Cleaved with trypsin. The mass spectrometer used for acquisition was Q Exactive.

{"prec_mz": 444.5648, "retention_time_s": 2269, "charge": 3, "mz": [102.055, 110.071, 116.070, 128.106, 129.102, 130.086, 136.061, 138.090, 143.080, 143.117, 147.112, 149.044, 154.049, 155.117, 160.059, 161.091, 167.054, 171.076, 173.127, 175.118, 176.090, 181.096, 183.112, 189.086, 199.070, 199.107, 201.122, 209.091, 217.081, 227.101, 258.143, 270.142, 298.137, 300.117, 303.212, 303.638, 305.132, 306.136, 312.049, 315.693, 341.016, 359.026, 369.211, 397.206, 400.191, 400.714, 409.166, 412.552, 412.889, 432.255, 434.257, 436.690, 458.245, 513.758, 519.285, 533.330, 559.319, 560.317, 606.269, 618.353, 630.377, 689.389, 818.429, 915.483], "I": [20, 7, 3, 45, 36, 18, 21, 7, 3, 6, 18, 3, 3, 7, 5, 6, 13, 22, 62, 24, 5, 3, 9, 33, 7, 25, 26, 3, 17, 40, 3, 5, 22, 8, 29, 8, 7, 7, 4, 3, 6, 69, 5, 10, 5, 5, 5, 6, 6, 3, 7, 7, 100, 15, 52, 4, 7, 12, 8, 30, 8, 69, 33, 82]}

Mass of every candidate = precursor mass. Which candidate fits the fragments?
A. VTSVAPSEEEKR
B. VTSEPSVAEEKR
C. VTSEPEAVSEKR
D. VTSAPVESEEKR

C, i.e. VTSEPEAVSEKR. Counting the matched b and y ions gives 4 for A, 7 for B, 10 for C and 4 for D.

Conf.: 0.99
Ion assignments:
mz,ion
102.055,immonium E
161.091,int(TS-CO)
171.076,int(TS-H2O)
173.127,a2
175.118,y1
183.112,b2-H2O
189.086,int(TS)
199.070,int(SE-H2O)
199.107,int(EP-CO)
201.122,b2
209.091,int(EP-H2O)
217.081,int(SE)
227.101,int(EP)
258.143,int(EK)
270.142,b3-H2O
298.137,int(PEA)
303.212,y2
397.206,int(PEAV)
400.714,y7-H2O²⁺
432.255,y3
458.245,y8²⁺
513.758,y9-H2O²⁺
519.285,y4
618.353,y5
689.389,y6
818.429,y7
915.483,y8